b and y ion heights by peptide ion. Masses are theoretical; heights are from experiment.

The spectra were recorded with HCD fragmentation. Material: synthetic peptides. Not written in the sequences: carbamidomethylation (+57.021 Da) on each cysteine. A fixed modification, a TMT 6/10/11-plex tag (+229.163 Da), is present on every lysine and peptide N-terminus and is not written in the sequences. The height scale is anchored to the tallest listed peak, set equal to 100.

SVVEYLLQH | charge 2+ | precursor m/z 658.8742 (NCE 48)
1) '156.0768','50' = y1
2) '284.1353','1' = y2
3) '317.2022','19' = b1
4) '416.2707','30' = b2
5) '515.3391','29' = b3
6) '644.3817','100' = b4
7) '807.4450','36' = b5
8) '920.5291','6' = b6

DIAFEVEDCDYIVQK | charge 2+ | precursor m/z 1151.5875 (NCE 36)
1) '345.1971','100' = b1
2) '376.2757','81' = y1
3) '458.2812','59' = b2
4) '504.3343','74' = y2
5) '529.3184','89' = b3
6) '603.4027','67' = y3
7) '676.3867','55' = b4
8) '716.4868','20' = y4
9) '805.4293','97' = b5
10) '879.5501','49' = y5
11) '904.4977','38' = b6
12) '994.5771','6' = y6
13) '1033.5403','29' = b7
14) '1148.5673','42' = b8
15) '1154.6077','28' = y7
16) '1269.6346','20' = y8
17) '1308.5979','5' = b9
18) '1398.6772','25' = y9
19) '1423.6249','45' = b10
20) '1497.7456','24' = y10
21) '1586.6882','18' = b11
22) '1626.7882','11' = y11
23) '1699.7722','16' = b12
24) '1798.8407','5' = b13

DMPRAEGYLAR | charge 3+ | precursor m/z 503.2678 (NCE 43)
1) '175.1190','100' = y1
2) '246.1561','14' = y2
3) '345.1971','96' = b1
4) '359.2401','17' = y3
5) '365.1994','16' = b4^2+
6) '400.7180','2' = b5^2+
7) '465.2393','16' = b6^2+
8) '468.2565','2' = y8^2+
9) '476.2376','66' = b2
10) '493.7500','36' = b7^2+
11) '516.7829','17' = y9^2+
12) '522.3035','7' = y4
13) '575.2816','43' = b8^2+
14) '579.3250','54' = y5
15) '582.3032','61' = y10^2+
16) '631.8237','12' = b9^2+
17) '667.3422','8' = b10^2+
18) '708.3675','20' = y6
19) '779.4046','35' = y7
20) '986.4927','4' = b7
21) '1149.5560','4' = b8

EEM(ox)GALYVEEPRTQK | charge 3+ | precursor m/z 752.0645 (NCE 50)
1) '359.2128','100' = b1
2) '376.2757','47' = y1
3) '381.2452','2' = y4^2+
4) '429.7716','52' = y5^2+
5) '488.2554','52' = b2
6) '494.2929','3' = y6^2+
7) '504.3343','26' = y2
8) '605.3820','39' = y3
9) '608.3484','1' = y8^2+
10) '635.2908','3' = b3
11) '689.8801','1' = y9^2+
12) '692.3123','13' = b4
13) '763.3494','12' = b5
14) '810.4514','1' = y12^2+
15) '858.5359','20' = y5
16) '876.4334','6' = b6
17) '987.5784','3' = y6
18) '1116.6211','4' = y7
19) '1215.6895','3' = y8
20) '1378.7528','3' = y9
21) '1491.8369','1' = y10

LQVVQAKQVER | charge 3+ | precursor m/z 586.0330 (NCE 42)
1) '175.1190','100' = y1
2) '266.1479','2' = y4^2+
3) '304.1616','7' = y2
4) '343.2543','50' = b1
5) '403.2299','8' = y3
6) '471.3128','91' = b2
7) '480.2954','7' = y6^2+
8) '531.2885','9' = y4
9) '544.3247','8' = y7^2+
10) '570.3813','69' = b3
11) '593.8589','14' = y8^2+
12) '613.4053','30' = b7^2+
13) '643.3931','14' = y9^2+
14) '669.4497','34' = b4
15) '677.4346','24' = b8^2+
16) '707.4224','31' = y10^2+
17) '726.9688','6' = b9^2+
18) '791.4901','16' = b10^2+
19) '797.5082','15' = b5
20) '868.5453','8' = b6
21) '888.5464','6' = y5
22) '959.5836','8' = y6
23) '1087.6421','10' = y7
24) '1186.7106','14' = y8
25) '1285.7789','6' = y9

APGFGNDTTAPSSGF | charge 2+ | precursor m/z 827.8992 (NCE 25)
1) '166.0863','4' = y1
2) '223.1077','2' = y2
3) '301.2073','8' = b1
4) '310.1397','7' = y3
5) '397.1718','3' = y4
6) '494.2245','100' = y5
7) '565.2617','12' = y6
8) '602.3500','3' = b4
9) '659.3714','1' = b5
10) '773.4144','2' = b6
11) '888.4413','6' = b7
12) '989.4890','5' = b8
13) '1090.5366','15' = b9
14) '1161.5737','79' = b10
15) '1345.6586','2' = b12
16) '1354.5909','2' = y14

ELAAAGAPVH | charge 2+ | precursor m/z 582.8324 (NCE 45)
1) '156.0768','100' = y1
2) '255.1452','5' = y2
3) '352.1979','4' = y3
4) '359.2128','23' = b1
5) '472.2969','16' = b2
6) '543.3340','24' = b3
7) '614.3711','25' = b4
8) '685.4082','11' = b5
9) '742.4297','26' = b6
10) '813.4668','7' = b7